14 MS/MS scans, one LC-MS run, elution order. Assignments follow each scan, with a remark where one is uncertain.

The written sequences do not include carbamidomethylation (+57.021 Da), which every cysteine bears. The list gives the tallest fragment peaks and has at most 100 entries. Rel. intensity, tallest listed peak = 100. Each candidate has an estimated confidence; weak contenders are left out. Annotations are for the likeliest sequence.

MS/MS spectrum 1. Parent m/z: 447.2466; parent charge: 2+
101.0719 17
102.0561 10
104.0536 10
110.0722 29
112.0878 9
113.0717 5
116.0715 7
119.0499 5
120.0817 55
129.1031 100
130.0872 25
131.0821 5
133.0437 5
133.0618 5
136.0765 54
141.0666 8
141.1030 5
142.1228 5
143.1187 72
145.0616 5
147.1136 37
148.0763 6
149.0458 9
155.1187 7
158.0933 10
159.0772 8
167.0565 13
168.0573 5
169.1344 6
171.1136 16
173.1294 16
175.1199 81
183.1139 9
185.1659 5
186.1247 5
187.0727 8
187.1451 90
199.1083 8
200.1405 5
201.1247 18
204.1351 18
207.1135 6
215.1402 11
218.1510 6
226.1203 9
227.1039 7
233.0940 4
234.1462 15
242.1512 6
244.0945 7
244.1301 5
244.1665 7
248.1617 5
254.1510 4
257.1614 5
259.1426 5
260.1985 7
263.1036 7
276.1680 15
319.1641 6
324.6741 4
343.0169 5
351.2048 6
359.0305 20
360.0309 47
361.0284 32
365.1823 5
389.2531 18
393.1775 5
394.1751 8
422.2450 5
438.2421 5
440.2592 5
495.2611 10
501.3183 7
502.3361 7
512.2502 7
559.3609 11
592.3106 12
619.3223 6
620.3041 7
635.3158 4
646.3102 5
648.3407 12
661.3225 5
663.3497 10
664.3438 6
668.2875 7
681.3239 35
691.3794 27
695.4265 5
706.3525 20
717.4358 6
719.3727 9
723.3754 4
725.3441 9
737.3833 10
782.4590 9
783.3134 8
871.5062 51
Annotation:
ion	m/z
y1 +R	175.1199
y4 +QVV	501.3183
y6 +AE(na)	723.3754
b2 +GI	171.1136
b3 +A	242.1512
b4 +E(na)	393.1775
b6 +QV	620.3041
b7 +V	719.3727
y1-NH3	158.0933
y2-NH3	257.1614
y5-NH3	635.3158
y6-NH3	706.3525
a2	143.1187
a4	365.1823
a6	592.3106
a7	691.3794
precursor-H2O++	438.2421
immonium Q	101.0719
immonium R-NH3	112.0878
Candidate sequences: {"GIAEQVVR, carrying a sodium ion in place of a proton (+21.982 Da) at an undetermined site": 0.90}
Precursor neutral mass: 892.479 Da

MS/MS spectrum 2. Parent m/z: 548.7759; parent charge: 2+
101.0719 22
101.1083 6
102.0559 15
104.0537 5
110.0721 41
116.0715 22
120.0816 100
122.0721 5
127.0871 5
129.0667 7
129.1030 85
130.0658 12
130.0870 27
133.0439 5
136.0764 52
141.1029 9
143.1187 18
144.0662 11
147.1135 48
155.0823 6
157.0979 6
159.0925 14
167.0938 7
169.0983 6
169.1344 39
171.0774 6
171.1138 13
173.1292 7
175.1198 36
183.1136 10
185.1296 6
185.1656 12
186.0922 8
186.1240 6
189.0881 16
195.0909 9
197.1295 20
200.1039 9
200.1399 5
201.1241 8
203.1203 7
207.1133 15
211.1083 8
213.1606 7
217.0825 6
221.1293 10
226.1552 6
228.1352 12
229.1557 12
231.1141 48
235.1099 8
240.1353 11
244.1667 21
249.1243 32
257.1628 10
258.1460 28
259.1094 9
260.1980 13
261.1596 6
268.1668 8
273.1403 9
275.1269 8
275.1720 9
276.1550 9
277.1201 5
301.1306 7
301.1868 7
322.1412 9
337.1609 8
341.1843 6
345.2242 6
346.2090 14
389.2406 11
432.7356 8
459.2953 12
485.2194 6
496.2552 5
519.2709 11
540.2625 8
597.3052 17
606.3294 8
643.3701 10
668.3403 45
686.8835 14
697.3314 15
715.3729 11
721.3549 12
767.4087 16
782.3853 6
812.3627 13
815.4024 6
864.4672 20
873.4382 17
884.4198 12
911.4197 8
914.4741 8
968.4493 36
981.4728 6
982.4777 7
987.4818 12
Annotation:
ion	m/z
y1 +P	116.0715
y7	812.3627
y8 +V	911.4197
y9 +G	968.4493
b2 +KG	186.1240
b6	668.3403
b9 +AQN	981.4728
b2-NH3	169.0983
b3-NH3	268.1668
b7-H2O	721.3549
a1	101.1083
precursor-NH3++	540.2625
immonium Q	101.0719
immonium F	120.0816
b9 isotope	982.4777
Candidate sequences: {"KGVDFVAQNP + a sodium ion in place of a proton (+21.982 Da) (site open)": 0.45}
Precursor neutral mass: 1095.537 Da

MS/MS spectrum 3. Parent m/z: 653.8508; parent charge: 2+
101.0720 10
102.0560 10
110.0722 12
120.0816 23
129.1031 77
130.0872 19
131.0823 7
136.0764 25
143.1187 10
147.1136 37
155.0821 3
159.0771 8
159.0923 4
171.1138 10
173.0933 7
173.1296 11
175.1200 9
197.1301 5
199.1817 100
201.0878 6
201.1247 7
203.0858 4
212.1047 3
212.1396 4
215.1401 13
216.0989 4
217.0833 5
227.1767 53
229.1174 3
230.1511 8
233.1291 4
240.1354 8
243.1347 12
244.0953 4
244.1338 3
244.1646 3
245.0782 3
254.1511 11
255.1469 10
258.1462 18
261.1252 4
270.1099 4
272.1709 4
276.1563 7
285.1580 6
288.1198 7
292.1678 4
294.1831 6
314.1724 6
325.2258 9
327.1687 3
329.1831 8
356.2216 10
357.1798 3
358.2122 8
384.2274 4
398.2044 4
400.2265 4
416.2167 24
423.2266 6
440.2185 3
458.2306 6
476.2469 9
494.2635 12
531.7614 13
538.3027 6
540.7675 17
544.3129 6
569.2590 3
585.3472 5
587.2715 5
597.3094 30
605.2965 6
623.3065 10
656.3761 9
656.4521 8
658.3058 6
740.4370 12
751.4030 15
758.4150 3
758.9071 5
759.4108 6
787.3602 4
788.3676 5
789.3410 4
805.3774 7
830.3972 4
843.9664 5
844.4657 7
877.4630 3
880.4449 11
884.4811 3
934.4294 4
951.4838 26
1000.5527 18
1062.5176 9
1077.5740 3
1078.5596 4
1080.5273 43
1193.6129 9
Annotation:
ion	m/z
y1 +K	147.1136
y2 +E	276.1563
y3 +F	423.2266
y4 +A	494.2635
y5 +E	623.3065
y6 +K	751.4030
y7 +E	880.4449
y8 +A	951.4838
y8++	476.2469
y9 +E	1080.5273
y9++	540.7675
y10 +L	1193.6129
y10++	597.3094
b2 +IL	227.1767
b3 +E	356.2216
b8	884.4811
y1-H2O	129.1031
y1-NH3	130.0872
y2-H2O	258.1462
y5-H2O	605.2965
y9-H2O	1062.5176
y9-H2O++	531.7614
a2	199.1817
int EA-CO	173.0933
int EA	201.0878
int LE-CO	215.1401
int LE	243.1347
int LEA	314.1724
int AEK	329.1831
int EAEK	458.2306
immonium E	102.0560
immonium F	120.0816
Candidate sequences: {"ILEAEKEAFEK": 0.99}
Precursor neutral mass: 1305.687 Da

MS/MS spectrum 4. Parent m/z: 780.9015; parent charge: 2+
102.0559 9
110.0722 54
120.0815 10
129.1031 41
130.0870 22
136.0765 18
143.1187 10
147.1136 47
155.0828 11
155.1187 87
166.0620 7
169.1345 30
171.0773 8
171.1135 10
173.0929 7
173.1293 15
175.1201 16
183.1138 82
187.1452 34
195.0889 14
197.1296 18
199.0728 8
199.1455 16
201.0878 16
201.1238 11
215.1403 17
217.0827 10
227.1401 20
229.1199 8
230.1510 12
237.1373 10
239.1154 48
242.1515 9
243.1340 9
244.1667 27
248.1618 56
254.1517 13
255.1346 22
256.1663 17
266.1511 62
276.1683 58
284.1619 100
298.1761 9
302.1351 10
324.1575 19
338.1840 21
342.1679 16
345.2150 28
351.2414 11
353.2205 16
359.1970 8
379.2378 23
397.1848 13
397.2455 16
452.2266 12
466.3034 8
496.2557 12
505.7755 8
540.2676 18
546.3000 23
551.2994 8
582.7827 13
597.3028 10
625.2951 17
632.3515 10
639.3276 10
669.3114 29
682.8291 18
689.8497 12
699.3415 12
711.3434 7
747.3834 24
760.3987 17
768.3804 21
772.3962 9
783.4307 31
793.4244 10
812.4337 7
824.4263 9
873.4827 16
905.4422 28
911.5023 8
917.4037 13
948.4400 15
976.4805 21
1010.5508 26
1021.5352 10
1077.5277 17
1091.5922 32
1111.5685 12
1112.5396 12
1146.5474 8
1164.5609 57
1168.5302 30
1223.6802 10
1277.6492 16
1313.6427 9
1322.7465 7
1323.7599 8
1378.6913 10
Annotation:
ion	m/z
y1 +R	175.1201
y2 +T	276.1683
y6	760.3987
y7 +L	873.4827
y8 +H	1010.5508
y8++	505.7755
b2 +AE	201.0878
b3 +T	302.1351
a2	173.0929
immonium E	102.0559
immonium H	110.0722
immonium F	120.0815
Candidate sequences: {"AETFTHLQQLDTR via the M+1 peak": 0.80}
Precursor neutral mass: 1559.788 Da (M+1 peak)

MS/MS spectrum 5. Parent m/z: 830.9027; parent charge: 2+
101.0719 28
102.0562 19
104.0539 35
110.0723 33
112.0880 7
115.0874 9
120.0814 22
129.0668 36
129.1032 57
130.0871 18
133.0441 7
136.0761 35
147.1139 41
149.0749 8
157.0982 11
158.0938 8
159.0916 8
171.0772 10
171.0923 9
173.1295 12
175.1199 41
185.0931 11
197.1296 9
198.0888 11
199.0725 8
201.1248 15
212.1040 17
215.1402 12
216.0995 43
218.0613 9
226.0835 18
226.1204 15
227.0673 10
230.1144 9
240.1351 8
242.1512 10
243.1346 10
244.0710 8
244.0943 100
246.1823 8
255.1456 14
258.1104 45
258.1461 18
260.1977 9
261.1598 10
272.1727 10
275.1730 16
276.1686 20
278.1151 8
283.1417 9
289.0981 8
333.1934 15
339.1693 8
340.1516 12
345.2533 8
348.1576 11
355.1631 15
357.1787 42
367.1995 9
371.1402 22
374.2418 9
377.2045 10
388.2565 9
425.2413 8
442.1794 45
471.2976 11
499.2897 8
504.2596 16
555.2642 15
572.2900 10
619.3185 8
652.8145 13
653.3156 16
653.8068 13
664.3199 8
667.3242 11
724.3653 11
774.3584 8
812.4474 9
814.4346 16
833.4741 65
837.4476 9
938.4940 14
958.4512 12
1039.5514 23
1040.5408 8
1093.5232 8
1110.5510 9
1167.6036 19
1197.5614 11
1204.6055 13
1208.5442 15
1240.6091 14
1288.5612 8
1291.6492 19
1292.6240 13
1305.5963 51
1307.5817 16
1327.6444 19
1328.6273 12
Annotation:
ion	m/z
y1 +K	147.1139
y5	724.3653
y6 +I	837.4476
y7 +T	938.4940
y8 +T	1039.5514
y10 +GA	1167.6036
y11 +C	1327.6444
y11++	664.3199
b2 +LS	201.1248
y1-H2O	129.1032
y1-NH3	130.0871
a2	173.1295
immonium E	102.0562
immonium M	104.0539
immonium R-NH3	112.0880
immonium C(cam)	133.0441
immonium Y	136.0761
Candidate sequences: {"LSMCGATTIEEYRK via the M+2 peak": 0.95}
Precursor neutral mass: 1659.791 Da (M+2 peak)

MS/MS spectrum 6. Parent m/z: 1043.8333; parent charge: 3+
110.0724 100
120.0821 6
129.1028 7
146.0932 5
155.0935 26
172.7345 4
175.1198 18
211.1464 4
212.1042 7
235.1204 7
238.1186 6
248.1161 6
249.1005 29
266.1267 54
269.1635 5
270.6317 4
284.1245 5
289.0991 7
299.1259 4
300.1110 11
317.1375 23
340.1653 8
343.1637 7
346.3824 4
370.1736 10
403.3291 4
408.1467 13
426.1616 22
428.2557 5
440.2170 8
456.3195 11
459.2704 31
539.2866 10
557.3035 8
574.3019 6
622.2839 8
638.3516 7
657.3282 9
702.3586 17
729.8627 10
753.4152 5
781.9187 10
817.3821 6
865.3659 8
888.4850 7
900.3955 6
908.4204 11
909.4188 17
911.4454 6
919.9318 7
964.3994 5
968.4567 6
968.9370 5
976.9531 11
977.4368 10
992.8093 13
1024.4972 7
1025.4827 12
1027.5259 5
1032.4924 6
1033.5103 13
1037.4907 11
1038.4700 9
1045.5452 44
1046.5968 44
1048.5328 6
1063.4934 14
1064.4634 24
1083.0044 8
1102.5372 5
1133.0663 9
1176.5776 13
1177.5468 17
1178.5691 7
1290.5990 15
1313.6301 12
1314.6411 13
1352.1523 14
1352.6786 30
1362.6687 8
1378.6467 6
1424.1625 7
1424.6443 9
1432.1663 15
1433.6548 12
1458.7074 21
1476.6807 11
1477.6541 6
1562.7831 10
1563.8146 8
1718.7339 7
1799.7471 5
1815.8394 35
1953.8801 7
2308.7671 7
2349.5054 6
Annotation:
ion	m/z
y1 +R	175.1198
y4 +GNI	459.2704
y5 +D	574.3019
y6 +Q	702.3586
y7 +D	817.3821
y9 +SC	1064.4634
y10 +I	1177.5468
y11 +L	1290.5990
y13 +GE	1476.6807
y16 +PNQ	1815.8394
y16++	908.4204
y17++ +H	976.9531
y18++ +I	1033.5103
y19++ +V	1083.0044
y24++	1352.1523
y25++ +C	1432.1663
b2 +HQ	266.1267
b3 +C	426.1616
b5 +PV	622.2839
b7 +NE	865.3659
b9 +VV	1063.4934
b10 +I	1176.5776
b11 +H	1313.6301
b11++	657.3282
b16++	919.9318
b26++	1477.6541
y6-NH3++	343.1637
b2-H2O	248.1161
b2-NH3	249.1005
b3-H2O	408.1467
b18-NH3++	1024.4972
precursor-H2O+++	1037.4907
int PN	212.1042
int HP	235.1204
int QC	289.0991
int PNQ	340.1653
int PVNE	440.2170
int PVNEV	539.2866
int PVNEVV	638.3516
immonium H	110.0724
b11 isotope	1314.6411
Candidate sequences: {"HQCPVNEVVIHPNQGELISCDQDGNIR via the M+1 peak": 0.99}
Precursor neutral mass: 3128.478 Da (M+1 peak)

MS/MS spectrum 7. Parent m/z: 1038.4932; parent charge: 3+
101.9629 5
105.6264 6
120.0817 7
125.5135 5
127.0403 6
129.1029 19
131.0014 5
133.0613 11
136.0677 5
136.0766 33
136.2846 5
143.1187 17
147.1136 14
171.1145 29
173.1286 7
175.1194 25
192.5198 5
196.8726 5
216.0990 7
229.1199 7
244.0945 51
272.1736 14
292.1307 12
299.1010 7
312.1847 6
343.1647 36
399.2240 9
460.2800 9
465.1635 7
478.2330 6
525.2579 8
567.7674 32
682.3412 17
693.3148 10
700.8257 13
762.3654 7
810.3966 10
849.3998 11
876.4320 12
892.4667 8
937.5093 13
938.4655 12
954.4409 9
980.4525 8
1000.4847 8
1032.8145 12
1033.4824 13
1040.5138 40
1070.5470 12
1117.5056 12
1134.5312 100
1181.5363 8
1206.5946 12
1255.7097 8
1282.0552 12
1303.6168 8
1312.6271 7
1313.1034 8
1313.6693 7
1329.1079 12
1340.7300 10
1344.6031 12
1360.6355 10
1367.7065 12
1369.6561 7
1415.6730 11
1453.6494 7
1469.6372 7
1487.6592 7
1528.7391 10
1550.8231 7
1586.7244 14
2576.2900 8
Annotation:
ion	m/z
y1 +R	175.1194
y5	682.3412
y6 +Q	810.3966
y7 +Q	938.4655
y9 +DQ	1181.5363
y10 +Y	1344.6031
y23++	1329.1079
b2 +DQ	244.0945
b3 +V	343.1647
b8	937.5093
b11 +PGN(deam)	1206.5946
b16++	849.3998
b17-NH3++	876.4320
a2	216.0990
immonium Y	136.0766
Candidate sequences: {"DQVLPDRIPGN(deam)GPSSYAYDQQQQQNHR via the M+1 peak": 0.90}
Precursor neutral mass: 3112.458 Da (M+1 peak)

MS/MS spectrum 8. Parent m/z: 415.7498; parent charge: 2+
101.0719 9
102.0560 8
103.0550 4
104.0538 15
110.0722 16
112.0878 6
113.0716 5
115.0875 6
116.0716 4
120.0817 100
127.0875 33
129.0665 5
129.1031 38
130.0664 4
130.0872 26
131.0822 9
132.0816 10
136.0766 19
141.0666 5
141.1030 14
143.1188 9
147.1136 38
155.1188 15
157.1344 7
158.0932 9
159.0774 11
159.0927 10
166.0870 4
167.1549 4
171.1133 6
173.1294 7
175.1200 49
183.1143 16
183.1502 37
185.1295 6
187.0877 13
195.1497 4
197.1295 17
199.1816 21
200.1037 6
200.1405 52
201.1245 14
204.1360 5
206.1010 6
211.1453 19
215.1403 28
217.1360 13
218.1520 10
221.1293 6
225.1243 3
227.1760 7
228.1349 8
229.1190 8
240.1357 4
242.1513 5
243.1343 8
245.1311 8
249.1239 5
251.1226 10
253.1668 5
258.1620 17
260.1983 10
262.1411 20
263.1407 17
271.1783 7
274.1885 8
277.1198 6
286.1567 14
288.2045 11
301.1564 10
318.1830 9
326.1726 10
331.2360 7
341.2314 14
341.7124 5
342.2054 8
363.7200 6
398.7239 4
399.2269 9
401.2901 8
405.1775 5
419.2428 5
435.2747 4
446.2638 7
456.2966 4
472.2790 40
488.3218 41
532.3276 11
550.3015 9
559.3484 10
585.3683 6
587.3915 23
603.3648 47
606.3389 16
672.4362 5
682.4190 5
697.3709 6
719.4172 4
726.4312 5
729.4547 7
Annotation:
ion	m/z
y1 +K	147.1136
y2 +D	262.1411
y4 +PI	472.2790
y5 +L	585.3683
y6 +P	682.4190
y6++	341.7124
b2 +FP	245.1311
y1-H2O	129.1031
y1-NH3	130.0872
a2	217.1360
immonium F	120.0817
Candidate sequences: {"FPLPIDK via the M+1 peak": 0.75}
Precursor neutral mass: 829.485 Da (M+1 peak)

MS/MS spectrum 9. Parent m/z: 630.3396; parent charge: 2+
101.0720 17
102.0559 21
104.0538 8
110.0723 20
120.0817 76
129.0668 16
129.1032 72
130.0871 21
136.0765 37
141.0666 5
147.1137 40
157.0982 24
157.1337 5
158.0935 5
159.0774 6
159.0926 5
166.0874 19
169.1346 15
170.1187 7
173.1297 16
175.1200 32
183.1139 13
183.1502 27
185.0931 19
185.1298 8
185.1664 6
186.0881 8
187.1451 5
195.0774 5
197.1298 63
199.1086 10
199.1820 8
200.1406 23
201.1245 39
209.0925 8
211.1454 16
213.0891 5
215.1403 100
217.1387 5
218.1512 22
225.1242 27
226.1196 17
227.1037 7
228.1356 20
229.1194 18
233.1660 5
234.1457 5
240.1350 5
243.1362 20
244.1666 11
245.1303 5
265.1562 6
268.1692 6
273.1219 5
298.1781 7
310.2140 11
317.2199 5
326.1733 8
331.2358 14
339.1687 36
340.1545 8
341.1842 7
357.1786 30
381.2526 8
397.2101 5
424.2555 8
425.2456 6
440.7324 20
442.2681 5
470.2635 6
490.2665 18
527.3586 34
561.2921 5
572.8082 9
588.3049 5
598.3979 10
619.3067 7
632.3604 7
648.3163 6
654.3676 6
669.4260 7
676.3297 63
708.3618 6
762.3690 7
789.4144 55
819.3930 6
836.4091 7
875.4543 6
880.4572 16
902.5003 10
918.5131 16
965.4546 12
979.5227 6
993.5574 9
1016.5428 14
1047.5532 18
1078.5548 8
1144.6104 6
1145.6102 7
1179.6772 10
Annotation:
ion	m/z
y1 +R	175.1200
y4 +SID	490.2665
y5 +E	619.3067
y6 +G	676.3297
y7 +I	789.4144
y8 +I	902.5003
y9 +N	1016.5428
b2 +EL	243.1362
b3 +N	357.1786
b4 +I	470.2635
y1-NH3	158.0935
y2-NH3	273.1219
b2-H2O	225.1242
b3-H2O	339.1687
b3-NH3	340.1545
a1	102.0559
a2	215.1403
a4	442.2681
Candidate sequences: {"ELNIIGESIDR via the M+1 peak": 0.99}
Precursor neutral mass: 1258.665 Da (M+1 peak)

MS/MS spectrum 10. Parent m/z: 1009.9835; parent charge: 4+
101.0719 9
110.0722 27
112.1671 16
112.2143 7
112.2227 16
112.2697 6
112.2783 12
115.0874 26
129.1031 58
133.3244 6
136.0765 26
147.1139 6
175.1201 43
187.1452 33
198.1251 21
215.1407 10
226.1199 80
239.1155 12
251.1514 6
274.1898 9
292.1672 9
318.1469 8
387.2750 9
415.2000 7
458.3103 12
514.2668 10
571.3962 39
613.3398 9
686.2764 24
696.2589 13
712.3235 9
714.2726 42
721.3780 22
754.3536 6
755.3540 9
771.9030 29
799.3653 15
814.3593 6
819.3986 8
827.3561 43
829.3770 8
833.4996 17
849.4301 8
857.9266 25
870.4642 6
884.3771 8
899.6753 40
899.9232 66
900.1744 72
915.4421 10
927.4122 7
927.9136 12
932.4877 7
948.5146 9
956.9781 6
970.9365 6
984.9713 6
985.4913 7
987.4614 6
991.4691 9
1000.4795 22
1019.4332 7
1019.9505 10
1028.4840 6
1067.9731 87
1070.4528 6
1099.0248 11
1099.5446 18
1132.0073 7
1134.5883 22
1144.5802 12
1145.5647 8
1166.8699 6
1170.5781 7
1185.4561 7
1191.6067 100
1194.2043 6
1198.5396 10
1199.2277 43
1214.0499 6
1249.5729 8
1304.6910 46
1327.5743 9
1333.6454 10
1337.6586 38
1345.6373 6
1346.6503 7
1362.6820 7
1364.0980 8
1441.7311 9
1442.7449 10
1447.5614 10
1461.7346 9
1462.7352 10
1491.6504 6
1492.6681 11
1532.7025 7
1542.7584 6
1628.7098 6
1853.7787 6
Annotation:
ion	m/z
y1 +R	175.1201
y5	754.3536
y9	1198.5396
y10 +E	1327.5743
y12++ +HY	814.3593
y14 +PE	1853.7787
y14++	927.4122
y15++ +S	970.9365
y16++ +P	1019.4332
y17++ +P	1067.9731
y17+++	712.3235
y18++ +K	1132.0073
y22++	1364.0980
y25++ +GTV	1492.6681
y26+++ +V	1028.4840
b2 +TI	215.1407
b24+++	849.4301
b25-NH3++	1346.6503
a2	187.1452
immonium Q	101.0719
immonium H	110.0722
immonium Y	136.0765
y5 isotope	755.3540
y14++ isotope	927.9136
Candidate sequences: {"TIPQPPGYVVGTVN(deam)DAYKPPSPEHYEGSYHWTYER via the M+1 peak": 0.85}
Precursor neutral mass: 4035.905 Da (M+1 peak)

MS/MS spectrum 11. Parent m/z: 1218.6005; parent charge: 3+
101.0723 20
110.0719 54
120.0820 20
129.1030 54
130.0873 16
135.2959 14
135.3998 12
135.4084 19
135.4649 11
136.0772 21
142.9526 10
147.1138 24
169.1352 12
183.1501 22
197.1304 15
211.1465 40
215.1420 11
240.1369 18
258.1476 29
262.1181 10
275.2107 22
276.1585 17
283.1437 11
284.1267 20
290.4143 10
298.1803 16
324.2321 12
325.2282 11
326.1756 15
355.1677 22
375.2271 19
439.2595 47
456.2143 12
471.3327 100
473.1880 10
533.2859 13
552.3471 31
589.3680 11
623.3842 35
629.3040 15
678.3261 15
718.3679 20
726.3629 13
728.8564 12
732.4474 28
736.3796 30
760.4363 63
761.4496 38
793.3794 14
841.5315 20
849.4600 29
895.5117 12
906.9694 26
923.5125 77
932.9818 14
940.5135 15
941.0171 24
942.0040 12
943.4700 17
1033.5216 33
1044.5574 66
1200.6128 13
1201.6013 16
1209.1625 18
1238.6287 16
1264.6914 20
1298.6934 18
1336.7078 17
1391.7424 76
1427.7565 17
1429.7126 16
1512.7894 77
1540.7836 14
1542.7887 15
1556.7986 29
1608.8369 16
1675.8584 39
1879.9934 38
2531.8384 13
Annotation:
ion	m/z
y1 +K	147.1138
y2 +K	275.2107
y4 +PV	471.3327
y7 +EQI	841.5315
y11	1298.6934
y12 +E	1427.7565
y13 +E	1556.7986
y16 +PLL	1879.9934
y16++	940.5135
b2 +KE	258.1476
b6	736.3796
b7 +I	849.4600
y1-H2O	129.1030
y1-NH3	130.0873
b2-H2O	240.1369
b6-H2O	718.3679
int PLL	324.2321
int PVK	325.2282
immonium Q	101.0723
immonium F	120.0820
y16++ isotope	941.0171
Candidate sequences: {"KEFMTVIDTSSTDESTPLLEENDLDEQIPVKK via the M+2 peak": 0.90}
Precursor neutral mass: 3652.780 Da (M+2 peak)

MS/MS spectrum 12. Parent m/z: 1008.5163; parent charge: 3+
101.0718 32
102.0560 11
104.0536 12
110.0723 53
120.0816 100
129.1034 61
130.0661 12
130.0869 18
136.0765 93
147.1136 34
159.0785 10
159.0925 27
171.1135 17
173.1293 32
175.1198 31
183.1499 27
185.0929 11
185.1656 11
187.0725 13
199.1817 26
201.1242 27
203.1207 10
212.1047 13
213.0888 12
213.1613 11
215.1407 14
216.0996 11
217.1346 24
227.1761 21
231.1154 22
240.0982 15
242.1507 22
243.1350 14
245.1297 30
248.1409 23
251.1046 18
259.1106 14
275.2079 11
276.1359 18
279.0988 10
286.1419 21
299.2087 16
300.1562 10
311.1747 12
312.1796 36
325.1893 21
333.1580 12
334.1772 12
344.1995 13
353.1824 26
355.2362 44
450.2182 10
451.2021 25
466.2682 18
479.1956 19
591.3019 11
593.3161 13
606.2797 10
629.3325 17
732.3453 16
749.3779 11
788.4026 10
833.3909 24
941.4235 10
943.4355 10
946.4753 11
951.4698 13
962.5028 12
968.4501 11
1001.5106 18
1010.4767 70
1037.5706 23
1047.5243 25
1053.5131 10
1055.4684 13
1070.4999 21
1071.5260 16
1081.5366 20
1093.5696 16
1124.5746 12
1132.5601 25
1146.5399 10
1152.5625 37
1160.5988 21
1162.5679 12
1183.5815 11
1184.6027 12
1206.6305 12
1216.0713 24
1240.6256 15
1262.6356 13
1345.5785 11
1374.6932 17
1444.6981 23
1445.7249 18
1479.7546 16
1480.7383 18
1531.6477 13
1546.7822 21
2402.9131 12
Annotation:
ion	m/z
y1 +R	175.1198
y2 +H	312.1796
y6	732.3453
y7 +T	833.3909
y8 +I	946.4753
y9 +T	1047.5243
y10 +I	1160.5988
y12 +DV	1374.6932
b3 +KAV	299.2087
b5++ +PS	242.1507
b5-NH3	466.2682
immonium Q	101.0718
immonium E	102.0560
immonium H	110.0723
immonium F	120.0816
Candidate sequences: {"KAVPSEVNEQGFVFDDVITITGTFDHR via the M+2 peak": 0.85}
Precursor neutral mass: 3022.527 Da (M+2 peak)

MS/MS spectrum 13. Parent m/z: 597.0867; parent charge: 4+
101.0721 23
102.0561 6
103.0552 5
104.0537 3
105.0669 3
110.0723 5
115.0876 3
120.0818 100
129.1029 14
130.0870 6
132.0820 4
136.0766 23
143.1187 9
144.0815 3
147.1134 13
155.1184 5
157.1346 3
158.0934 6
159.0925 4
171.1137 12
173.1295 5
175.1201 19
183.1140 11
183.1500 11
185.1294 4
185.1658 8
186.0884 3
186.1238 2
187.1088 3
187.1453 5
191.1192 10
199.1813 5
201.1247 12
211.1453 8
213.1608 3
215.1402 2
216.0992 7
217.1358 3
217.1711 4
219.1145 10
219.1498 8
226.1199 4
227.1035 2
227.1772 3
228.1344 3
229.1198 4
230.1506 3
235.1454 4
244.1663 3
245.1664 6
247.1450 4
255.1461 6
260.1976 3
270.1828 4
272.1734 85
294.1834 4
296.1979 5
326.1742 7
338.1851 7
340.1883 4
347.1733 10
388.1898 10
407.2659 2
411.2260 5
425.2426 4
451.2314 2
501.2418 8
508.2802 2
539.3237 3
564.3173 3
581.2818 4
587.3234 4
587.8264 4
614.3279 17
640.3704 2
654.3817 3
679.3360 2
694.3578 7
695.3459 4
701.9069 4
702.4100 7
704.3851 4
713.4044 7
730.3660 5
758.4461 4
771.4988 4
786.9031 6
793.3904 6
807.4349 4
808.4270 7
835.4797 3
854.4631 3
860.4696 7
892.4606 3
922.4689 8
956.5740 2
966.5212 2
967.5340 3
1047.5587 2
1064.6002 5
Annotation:
ion	m/z
y1 +R	175.1201
y2 +P	272.1734
y4 +ND	501.2418
y5 +L	614.3279
y6 +V	713.4044
y7 +F	860.4696
y10++ +EAI	587.3234
b2 +FA	219.1145
b3 +Q	347.1733
y1-NH3	158.0934
y2-NH3	255.1461
a2	191.1192
int PID	326.1742
int PIE	340.1883
int PIEA	411.2260
int PIDV	425.2426
int PIDVTK	654.3817
immonium Q	101.0721
immonium E	102.0561
immonium F	120.0818
y10++ isotope	587.8264
Candidate sequences: {"FAQPIDVTKPIEAIFVLNDPR via the M+2 peak": 0.90}
Precursor neutral mass: 2384.318 Da (M+2 peak)

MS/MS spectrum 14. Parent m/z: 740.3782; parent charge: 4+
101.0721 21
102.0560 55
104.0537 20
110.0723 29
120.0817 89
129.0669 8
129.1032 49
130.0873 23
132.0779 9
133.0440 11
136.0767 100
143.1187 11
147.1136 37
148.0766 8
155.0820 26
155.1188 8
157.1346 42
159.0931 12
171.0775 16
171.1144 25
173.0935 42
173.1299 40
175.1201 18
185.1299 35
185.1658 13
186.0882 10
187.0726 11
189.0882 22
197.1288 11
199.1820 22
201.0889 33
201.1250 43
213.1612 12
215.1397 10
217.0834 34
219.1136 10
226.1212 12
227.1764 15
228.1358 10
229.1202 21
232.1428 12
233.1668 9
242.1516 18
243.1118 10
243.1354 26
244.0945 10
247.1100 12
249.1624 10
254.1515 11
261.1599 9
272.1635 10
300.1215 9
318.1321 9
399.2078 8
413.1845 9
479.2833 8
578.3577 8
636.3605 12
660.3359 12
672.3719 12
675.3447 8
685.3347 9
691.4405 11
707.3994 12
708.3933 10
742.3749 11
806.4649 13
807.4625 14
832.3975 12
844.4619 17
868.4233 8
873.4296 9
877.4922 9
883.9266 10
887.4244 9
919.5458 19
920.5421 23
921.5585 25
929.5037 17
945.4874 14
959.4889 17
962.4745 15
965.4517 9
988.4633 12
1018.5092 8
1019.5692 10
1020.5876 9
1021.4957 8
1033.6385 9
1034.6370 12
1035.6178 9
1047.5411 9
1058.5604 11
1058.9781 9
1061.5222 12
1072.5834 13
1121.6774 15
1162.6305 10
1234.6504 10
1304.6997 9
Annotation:
ion	m/z
y1 +K	147.1136
y5	660.3359
y7 +AL	844.4619
y8 +D	959.4889
y9 +L	1072.5834
y12++ +LEV	707.3994
y22++	1234.6504
b2 +AE	201.0889
b10	988.4633
y1-H2O	129.1032
y1-NH3	130.0873
y19-H2O++	1047.5411
a2	173.0935
int VAA	242.1516
immonium Q	101.0721
immonium E	102.0560
immonium H	110.0723
immonium F	120.0817
Candidate sequences: {"AESSDEKVAAEANIELEVLDALQHFTK via the M+1 peak": 0.85}
Precursor neutral mass: 2957.484 Da (M+1 peak)

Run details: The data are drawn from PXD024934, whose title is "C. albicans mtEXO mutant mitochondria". The sample analysed here came from Candida albicans. The peptides result from digestion with trypsin. Spectra were recorded on LTQ Orbitrap Elite using HCD fragmentation.